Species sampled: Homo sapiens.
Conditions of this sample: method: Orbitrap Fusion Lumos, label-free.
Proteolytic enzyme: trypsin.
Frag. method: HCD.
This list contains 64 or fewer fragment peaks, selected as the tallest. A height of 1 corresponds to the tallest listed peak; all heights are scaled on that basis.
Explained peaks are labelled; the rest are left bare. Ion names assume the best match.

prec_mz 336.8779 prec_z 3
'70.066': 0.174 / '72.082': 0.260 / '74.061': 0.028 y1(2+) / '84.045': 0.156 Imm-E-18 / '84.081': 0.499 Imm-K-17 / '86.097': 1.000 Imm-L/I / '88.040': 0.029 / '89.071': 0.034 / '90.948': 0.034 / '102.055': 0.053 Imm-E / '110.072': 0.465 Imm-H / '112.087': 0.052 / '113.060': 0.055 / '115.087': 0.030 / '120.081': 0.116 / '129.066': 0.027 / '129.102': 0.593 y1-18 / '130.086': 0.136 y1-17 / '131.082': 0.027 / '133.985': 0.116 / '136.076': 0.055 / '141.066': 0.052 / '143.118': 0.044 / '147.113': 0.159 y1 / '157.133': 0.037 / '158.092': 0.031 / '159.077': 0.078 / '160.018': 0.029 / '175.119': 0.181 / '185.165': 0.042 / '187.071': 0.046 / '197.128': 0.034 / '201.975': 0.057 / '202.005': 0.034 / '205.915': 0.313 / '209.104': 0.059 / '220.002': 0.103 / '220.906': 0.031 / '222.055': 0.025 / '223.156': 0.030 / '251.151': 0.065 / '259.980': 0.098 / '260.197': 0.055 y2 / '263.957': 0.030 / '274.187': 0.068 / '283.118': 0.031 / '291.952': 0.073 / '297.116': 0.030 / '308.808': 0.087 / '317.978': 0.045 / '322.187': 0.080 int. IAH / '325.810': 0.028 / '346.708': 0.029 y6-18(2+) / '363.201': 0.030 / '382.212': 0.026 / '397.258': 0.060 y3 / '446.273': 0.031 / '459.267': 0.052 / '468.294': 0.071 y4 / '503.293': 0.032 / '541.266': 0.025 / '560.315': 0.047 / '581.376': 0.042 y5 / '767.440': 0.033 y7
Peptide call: LKGEIAHLK - 99%
Chemical formula: C46H81N13O12
Calculated monoisotopic mass: 1007.6128 Da
Intensity explained: 53%
Bond coverage: 6 of 8
Protein match: Centrosomal protein of 55 kDa (CEP55, Q53EZ4)
Residues: 30-38
Taxon: Homo sapiens